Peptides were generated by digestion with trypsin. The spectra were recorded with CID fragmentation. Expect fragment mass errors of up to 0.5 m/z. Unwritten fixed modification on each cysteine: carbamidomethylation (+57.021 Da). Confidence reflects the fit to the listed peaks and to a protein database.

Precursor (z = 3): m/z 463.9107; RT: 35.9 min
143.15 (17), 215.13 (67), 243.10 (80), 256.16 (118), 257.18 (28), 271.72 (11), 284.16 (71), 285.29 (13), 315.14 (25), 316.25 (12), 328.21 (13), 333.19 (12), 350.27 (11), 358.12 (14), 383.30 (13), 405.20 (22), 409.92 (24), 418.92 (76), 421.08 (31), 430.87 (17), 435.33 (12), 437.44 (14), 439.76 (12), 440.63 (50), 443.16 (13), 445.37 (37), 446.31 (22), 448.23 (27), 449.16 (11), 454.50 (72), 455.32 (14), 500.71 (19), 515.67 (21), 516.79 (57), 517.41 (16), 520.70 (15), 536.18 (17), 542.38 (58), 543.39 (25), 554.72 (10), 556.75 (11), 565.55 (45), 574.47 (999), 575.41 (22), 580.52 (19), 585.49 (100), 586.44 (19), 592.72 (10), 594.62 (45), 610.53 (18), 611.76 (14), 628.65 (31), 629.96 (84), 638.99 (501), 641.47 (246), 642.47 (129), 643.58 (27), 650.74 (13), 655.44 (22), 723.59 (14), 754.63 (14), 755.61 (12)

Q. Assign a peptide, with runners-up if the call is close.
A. IEDLTYLHRMV (prob. 99%)

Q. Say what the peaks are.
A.
a(2): 215.13
b(2): 243.10
y(3): 405.20
y(6)^2: 409.92
y(8)^2: 516.79
y(4): 542.38
y(4)+i: 543.39
y(9)^2: 574.47
y(10)-18^2: 629.96
y(10)^2: 638.99
y(5): 655.44

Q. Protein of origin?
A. UPF0435 protein YfkK (yfkK, O35019), residues 38 to 48.

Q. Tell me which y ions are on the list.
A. y3, y4, y5, y6, y8, y9 and y10.